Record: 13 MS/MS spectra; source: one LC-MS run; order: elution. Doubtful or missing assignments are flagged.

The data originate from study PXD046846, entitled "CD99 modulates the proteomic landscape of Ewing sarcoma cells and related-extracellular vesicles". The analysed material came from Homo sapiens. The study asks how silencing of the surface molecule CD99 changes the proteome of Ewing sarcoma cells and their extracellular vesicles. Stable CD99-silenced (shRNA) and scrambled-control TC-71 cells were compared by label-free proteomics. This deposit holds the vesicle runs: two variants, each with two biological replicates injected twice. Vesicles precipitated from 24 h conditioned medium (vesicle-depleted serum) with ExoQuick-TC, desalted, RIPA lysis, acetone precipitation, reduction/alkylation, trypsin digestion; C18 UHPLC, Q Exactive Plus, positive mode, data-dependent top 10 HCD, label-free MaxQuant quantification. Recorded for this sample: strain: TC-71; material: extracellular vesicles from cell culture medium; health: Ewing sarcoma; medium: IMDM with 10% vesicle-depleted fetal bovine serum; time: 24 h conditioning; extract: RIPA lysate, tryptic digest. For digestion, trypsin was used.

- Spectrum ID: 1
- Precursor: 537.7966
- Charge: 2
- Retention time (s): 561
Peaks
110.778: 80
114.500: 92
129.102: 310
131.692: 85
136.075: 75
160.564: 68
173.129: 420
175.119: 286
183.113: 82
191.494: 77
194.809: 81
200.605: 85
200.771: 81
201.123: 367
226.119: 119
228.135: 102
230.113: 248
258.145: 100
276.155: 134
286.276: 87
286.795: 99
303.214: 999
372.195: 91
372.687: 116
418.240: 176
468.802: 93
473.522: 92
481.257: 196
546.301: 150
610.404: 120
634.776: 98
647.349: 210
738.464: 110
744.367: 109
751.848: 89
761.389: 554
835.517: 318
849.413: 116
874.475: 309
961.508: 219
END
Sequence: LSINTQN[Deamidated]KR [99%]
Chemical formula: C44H79N15O16 | Monoisotopic mass: 1073.5829 Da | Intensity explained: 64% | Species: Bos taurus | Order taken from the database: none
Fragment ions: 175.12 is y1 +R, 303.21 is y2 +K, 418.24 is y3 +N[Deamidated], 546.30 is y4 +Q, 647.35 is y5 +T, 761.39 is y6 +N, 874.48 is y7 +I, 961.51 is y8 +S, 481.26 is y8^2+, 201.12 is b2 +LS, 744.37 is y6-NH3, 372.20 is y6-H2O^2+, 372.69 is y6-NH3^2+, 183.11 is b2-H2O, 173.13 is a2, 228.14 is int. IN, 230.11 is int. TQ

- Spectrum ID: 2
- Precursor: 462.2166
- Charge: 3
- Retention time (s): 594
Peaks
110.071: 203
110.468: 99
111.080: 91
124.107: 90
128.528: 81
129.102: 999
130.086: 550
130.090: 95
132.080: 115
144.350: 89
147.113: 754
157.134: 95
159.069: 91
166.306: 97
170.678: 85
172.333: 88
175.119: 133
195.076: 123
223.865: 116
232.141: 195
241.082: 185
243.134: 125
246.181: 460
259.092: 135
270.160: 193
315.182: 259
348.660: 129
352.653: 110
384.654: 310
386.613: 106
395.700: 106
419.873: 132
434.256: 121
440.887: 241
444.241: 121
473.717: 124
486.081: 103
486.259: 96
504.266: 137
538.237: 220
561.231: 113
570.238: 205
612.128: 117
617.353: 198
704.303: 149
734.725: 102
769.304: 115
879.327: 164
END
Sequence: Q[Ammonia-loss]EM[Oxidation]HKDLEEVK [50%]
Fragment ions: 147.11 is y1 +K, 246.18 is y2 +V, 504.27 is y4 +EE, 617.35 is y5 +L, 241.08 is b2 +Q[Ammonia-loss]E, 384.65 is b6^2+, 570.24 is b9^2+ +LEE, 129.10 is y1-H2O, 130.09 is y1-NH3, 486.26 is y4-H2O, 704.30 is b6-CH4SO, 561.23 is b9-H2O^2+, 440.89 is p-CH4SO^3+, 110.07 is imm. H

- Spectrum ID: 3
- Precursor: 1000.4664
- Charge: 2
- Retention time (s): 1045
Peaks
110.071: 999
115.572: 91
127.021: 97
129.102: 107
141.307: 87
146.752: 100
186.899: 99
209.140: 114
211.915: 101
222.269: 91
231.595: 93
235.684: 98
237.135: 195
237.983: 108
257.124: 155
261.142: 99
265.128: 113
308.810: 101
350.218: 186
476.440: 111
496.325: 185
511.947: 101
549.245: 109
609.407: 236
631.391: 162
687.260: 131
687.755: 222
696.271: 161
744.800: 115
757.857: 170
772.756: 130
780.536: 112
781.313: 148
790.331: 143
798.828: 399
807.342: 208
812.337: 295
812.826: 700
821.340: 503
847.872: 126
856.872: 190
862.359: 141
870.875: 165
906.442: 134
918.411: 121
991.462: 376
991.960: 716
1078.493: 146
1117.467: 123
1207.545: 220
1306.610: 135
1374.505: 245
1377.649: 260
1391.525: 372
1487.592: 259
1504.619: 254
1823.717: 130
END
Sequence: QQTQHAVEGDC[Carbamidomethyl]DIHVLK + a sodium ion in place of a proton (+21.982 Da) (site open) [90%]
Species: Bos taurus
Fragment ions: 496.33 is y4, 609.41 is y5 +I, 906.44 is y7 +C[Carbamidomethyl]D[Cation:Na], 1078.49 is y9 +GD, 1207.55 is y10 +E, 1306.61 is y11 +V, 1377.65 is y12 +A, 757.86 is y13^2+ +H, 257.12 is b2 +QQ, 1391.53 is b12, 696.27 is b12^2+, 1504.62 is b13 +I, 821.34 is b14^2+ +H, 870.88 is b15^2+ +V, 129.10 is y1-H2O, 1374.51 is b12-NH3, 687.26 is b12-H2O^2+, 687.76 is b12-NH3^2+, 1487.59 is b13-NH3, 812.34 is b14-H2O^2+, 812.83 is b14-NH3^2+, 862.36 is b15-NH3^2+, 918.41 is b16-H2O^2+, 991.46 is p-H2O^2+, 991.96 is p-NH3^2+, 209.14 is int. HV-CO, 237.14 is int. HV, 350.22 is int. IHV, 110.07 is imm. H

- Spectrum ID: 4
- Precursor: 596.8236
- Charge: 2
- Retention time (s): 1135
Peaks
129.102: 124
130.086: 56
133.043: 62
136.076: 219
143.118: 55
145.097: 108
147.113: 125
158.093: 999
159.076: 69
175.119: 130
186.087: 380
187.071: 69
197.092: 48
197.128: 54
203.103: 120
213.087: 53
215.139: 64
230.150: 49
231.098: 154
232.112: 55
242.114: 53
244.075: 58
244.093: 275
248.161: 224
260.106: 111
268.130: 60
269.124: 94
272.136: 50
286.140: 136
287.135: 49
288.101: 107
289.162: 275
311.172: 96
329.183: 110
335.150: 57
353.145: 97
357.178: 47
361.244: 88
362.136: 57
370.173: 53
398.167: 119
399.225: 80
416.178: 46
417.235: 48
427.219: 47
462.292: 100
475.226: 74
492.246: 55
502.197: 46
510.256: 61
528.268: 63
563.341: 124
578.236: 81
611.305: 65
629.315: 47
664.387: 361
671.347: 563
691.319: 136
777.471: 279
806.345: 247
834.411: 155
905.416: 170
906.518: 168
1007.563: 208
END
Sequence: [Carbamidomethyl]-GATEITTTITK [70%]
Fragment ions: 147.11 is y1 +K, 248.16 is y2 +T, 361.24 is y3 +I, 462.29 is y4 +T, 563.34 is y5 +T, 664.39 is y6 +T, 777.47 is y7 +I, 906.52 is y8 +E, 1007.56 is y9 +T, 186.09 is b2 +[Carbamidomethyl]-GA, 287.14 is b3 +T, 416.18 is b4 +E, 129.10 is y1-H2O, 130.09 is y1-NH3, 230.15 is y2-H2O, 269.12 is b3-H2O, 398.17 is b4-H2O, 158.09 is a2, 197.13 is int. IT-H2O, 203.10 is int. TT, 213.09 is int. TE-H2O, 215.14 is int. IT, 231.10 is int. TE, 417.24 is int. ITTT

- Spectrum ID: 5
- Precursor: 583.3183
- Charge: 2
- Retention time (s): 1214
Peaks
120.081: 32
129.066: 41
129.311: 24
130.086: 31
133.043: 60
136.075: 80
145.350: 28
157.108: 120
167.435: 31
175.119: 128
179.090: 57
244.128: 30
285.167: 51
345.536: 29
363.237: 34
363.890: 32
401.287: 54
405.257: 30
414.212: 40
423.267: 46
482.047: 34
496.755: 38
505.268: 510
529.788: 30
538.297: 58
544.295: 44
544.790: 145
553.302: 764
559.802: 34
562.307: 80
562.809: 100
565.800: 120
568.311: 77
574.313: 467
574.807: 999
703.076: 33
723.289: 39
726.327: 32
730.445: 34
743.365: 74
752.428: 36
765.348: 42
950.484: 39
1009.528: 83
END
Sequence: RQESLELIR with a sodium ion in place of a proton (+21.982 Da) (unlocalised) [90%]
Species: Bos taurus
Fragment ions: 175.12 is y1 +R, 401.29 is y3 +LI, 752.43 is y6 +SLE[Cation:Na], 1009.53 is y8 +QE, 505.27 is y8^2+, 285.17 is b2 +RQ, 414.21 is b3 +E, 765.35 is b6 +SLE[Cation:Na], 157.11 is y1-H2O, 496.76 is y8-NH3^2+, 574.31 is p-H2O^2+, 574.81 is p-NH3^2+

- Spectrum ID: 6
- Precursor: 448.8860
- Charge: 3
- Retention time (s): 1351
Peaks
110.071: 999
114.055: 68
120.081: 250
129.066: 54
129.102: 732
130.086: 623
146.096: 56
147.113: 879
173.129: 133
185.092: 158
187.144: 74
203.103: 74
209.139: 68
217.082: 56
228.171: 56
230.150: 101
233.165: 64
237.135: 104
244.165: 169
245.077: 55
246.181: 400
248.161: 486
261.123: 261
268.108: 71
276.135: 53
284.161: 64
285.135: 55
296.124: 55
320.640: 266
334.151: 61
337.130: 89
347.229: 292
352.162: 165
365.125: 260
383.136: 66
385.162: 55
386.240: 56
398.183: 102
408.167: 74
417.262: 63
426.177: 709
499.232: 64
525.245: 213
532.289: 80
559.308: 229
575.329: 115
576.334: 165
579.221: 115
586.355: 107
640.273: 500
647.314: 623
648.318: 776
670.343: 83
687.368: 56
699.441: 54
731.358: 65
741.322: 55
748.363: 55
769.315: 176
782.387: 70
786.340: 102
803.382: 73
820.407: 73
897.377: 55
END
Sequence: [Delta:H(2)C(2)]-DFHVDEQTTVK [85%]
Monoisotopic mass: 1343.6357 Da | Intensity explained: 66% | Species: Bos taurus | Order taken from the database: D1-H3
Fragment ions: 147.11 is y1 +K, 246.18 is y2 +V, 347.23 is y3 +T, 576.33 is y5 +QT, 820.41 is y7 +DE, 426.18 is b3 +[Delta:H(2)C(2)]-DFH, 525.25 is b4 +V, 640.27 is b5 +D, 320.64 is b5^2+, 769.32 is b6 +E, 385.16 is b6^2+, 897.38 is b7 +Q, 129.10 is y1-H2O, 130.09 is y1-NH3, 228.17 is y2-H2O, 559.31 is y5-NH3, 687.37 is y6-H2O, 803.38 is y7-NH3, 408.17 is b3-H2O, 114.06 is a1, 261.12 is a2, 398.18 is a3, 741.32 is a6, 185.09 is int. TT-H2O, 203.10 is int. TT, 209.14 is int. HV-CO, 217.08 is int. DE-CO, 237.14 is int. HV, 245.08 is int. DE, 285.14 is int. FH, 352.16 is int. HVD, 499.23 is int. FHVD, 110.07 is imm. H, 120.08 is imm. F

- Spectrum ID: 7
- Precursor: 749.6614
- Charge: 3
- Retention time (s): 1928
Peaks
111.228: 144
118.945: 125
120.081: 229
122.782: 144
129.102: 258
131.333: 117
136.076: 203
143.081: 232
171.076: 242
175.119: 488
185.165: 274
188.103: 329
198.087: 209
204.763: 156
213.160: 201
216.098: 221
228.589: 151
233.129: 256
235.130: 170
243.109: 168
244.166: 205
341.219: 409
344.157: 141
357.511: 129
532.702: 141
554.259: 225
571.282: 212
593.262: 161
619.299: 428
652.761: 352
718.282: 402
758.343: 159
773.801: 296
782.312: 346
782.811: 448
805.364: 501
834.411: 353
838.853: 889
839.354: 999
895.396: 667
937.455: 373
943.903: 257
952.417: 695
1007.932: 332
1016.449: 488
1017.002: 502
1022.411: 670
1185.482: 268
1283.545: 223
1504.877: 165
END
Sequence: unassigned

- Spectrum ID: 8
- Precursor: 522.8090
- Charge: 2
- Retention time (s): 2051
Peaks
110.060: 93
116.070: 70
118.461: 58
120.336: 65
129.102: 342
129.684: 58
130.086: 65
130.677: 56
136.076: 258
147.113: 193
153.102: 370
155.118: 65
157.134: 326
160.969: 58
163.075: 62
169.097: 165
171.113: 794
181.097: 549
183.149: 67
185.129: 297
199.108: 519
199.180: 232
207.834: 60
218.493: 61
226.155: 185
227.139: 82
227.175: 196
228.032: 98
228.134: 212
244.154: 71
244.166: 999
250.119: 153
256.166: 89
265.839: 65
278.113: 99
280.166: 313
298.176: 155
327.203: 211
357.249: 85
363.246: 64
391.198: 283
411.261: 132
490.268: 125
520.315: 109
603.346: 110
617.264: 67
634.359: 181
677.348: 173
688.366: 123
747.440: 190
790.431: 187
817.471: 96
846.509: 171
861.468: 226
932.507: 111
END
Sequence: [Delta:H(2)C(2)]-ATVLNYLPK [90%]
Monoisotopic mass: 1043.6015 Da | Intensity explained: 64% | Order taken from the database: A1-T2
Fragment ions: 147.11 is y1 +K, 244.17 is y2 +P, 357.25 is y3 +L, 520.32 is y4 +Y, 634.36 is y5 +N, 747.44 is y6 +L, 846.51 is y7 +V, 199.11 is b2 +[Delta:H(2)C(2)]-AT, 298.18 is b3 +V, 411.26 is b4 +L, 688.37 is b6 +NY, 129.10 is y1-H2O, 130.09 is y1-NH3, 226.16 is y2-H2O, 227.14 is y2-NH3, 181.10 is b2-H2O, 280.17 is b3-H2O, 171.11 is a2, 228.13 is int. LN, 250.12 is int. NY-CO, 278.11 is int. NY, 327.20 is int. VLN, 391.20 is int. LNY, 490.27 is int. VLNY, 136.08 is imm. Y

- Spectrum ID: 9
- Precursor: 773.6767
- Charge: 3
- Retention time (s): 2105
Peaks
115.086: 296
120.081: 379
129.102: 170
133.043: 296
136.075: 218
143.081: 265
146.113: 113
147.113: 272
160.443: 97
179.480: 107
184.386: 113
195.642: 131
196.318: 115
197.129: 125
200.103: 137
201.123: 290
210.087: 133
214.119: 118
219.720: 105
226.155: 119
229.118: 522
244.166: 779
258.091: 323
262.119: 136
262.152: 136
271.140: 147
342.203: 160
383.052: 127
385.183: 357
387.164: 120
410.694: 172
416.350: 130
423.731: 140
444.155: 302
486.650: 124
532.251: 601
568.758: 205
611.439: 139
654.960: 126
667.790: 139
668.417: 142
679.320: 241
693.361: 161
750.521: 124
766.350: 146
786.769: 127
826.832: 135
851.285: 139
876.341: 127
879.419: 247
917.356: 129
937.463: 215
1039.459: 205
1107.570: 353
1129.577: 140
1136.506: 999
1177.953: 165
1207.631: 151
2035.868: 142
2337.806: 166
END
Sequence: [Carbamidomethyl]-AAANFFSASC[Carbamidomethyl]VPC[Carbamidomethyl]ADQSSFPK [75%]
Fragment ions: 147.11 is y1 +K, 244.17 is y2 +P, 693.36 is y6, 879.42 is y8 +AD, 1039.46 is y9 +C[Carbamidomethyl], 1136.51 is y10 +P, 568.76 is y10^2+, 200.10 is b2 +[Carbamidomethyl]-AA, 271.14 is b3 +A, 385.18 is b4 +N, 532.25 is b5 +F, 679.32 is b6 +F, 766.35 is b7 +S, 129.10 is y1-H2O, 226.16 is y2-H2O, 444.16 is int. PC[Carbamidomethyl]AD, 120.08 is imm. F, 133.04 is imm. C(cam)

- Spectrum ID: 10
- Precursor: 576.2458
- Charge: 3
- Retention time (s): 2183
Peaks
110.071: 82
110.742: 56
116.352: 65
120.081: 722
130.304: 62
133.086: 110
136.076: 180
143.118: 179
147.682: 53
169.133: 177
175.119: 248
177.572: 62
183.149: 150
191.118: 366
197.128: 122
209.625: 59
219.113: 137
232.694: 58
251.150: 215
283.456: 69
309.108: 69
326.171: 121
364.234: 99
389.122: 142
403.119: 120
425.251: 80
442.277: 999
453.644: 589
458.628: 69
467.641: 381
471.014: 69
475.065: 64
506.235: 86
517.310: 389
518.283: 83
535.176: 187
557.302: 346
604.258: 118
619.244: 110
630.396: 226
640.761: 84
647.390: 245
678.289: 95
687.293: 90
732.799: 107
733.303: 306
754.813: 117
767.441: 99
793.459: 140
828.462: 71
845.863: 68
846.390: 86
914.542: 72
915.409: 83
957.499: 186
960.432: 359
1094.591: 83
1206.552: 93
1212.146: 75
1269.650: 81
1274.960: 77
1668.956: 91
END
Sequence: AFLDC[Carbamidomethyl]C[Carbamidomethyl]EYITQLR with a calcium ion in place of two protons (+37.947 Da); the site is not settled [90%]
Species: Bos taurus
Fragment ions: 175.12 is y1 +R, 517.31 is y4 +TQL, 630.40 is y5 +I, 793.46 is y6 +Y, 640.76 is y9^2+ +C[Carbamidomethyl]C[Carbamidomethyl]E[Cation:Ca], 754.81 is y11^2+ +LD, 219.11 is b2 +AF, 191.12 is a2, 120.08 is imm. F, 136.08 is imm. Y

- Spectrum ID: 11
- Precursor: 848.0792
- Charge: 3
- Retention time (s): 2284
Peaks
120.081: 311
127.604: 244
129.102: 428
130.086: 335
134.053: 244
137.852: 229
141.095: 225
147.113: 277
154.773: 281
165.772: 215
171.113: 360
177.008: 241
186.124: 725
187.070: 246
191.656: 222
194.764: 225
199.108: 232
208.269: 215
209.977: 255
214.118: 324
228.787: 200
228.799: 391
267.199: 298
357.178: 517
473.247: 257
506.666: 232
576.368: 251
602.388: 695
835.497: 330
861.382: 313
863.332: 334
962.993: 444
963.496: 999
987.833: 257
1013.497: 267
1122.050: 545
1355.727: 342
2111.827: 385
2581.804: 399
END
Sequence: ADIGC[Carbamidomethyl]TPGSGRN[Deamidated]YAGVFTDAGLTLK [80%]
Fragment ions: 147.11 is y1 +K, 602.39 is y6, 1355.73 is y13, 962.99 is y19^2+, 1122.05 is y22^2+ +GC[Carbamidomethyl]T, 187.07 is b2 +AD, 357.18 is b4 +IG, 129.10 is y1-H2O, 130.09 is y1-NH3, 120.08 is imm. F, 963.50 is y19^2+ isotope

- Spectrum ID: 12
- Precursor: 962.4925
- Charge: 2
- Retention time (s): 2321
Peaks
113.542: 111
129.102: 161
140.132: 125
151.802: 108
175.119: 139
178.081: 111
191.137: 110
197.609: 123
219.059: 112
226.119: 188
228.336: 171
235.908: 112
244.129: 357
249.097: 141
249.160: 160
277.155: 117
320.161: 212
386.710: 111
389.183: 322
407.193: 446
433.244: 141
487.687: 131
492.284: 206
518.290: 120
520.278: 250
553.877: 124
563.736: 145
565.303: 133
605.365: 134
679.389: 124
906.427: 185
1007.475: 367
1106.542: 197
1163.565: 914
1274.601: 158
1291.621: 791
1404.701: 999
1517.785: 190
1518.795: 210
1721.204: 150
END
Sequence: DKYILQGVTSWGLGC[Carbamidomethyl]AR [99%]
Chemical formula: C85H134N24O25S | Monoisotopic mass: 1922.9673 Da | Intensity explained: 68% | Order taken from the database: D1-K2, S10-G14, C15-A16
Fragment ions: 175.12 is y1 +R, 906.43 is y8, 1007.48 is y9 +T, 1106.54 is y10 +V, 1163.57 is y11 +G, 1291.62 is y12 +Q, 1404.70 is y13 +L, 1517.79 is y14 +I, 244.13 is b2 +DK, 407.19 is b3 +Y, 520.28 is b4 +I, 1518.80 is b14, 1274.60 is y12-NH3, 226.12 is b2-H2O, 389.18 is b3-H2O, 492.28 is a4, 249.16 is int. YI-CO, 277.16 is int. YI

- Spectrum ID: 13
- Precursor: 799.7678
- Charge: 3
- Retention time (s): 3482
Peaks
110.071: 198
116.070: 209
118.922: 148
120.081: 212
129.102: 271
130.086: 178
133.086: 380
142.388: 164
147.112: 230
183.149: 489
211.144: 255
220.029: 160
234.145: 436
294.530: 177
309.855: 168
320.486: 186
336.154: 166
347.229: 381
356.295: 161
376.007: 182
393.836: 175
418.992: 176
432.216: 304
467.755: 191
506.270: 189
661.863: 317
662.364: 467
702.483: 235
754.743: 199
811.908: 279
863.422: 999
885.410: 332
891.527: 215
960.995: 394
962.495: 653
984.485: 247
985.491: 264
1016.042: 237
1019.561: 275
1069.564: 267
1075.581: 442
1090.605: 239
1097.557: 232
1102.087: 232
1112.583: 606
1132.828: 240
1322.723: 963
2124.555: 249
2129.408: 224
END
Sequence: VPTAHLEDVLPLAEDITTILSK with a sodium ion in place of a proton (+21.982 Da) (unlocalised) [40%]
Fragment ions: 147.11 is y1 +K, 234.15 is y2 +S, 347.23 is y3 +L, 1112.58 is y10, 1322.72 is y12 +PL, 661.86 is y12^2+, 506.27 is b5, 863.42 is b8 +LED, 432.22 is b8^2+, 962.50 is b9 +V, 1075.58 is b10 +L, 811.91 is b15^2+, 129.10 is y1-H2O, 130.09 is y1-NH3, 183.15 is int. LP-CO, 211.14 is int. LP, 336.15 is int. LAE[Cation:Na], 110.07 is imm. H, 662.36 is y12^2+ isotope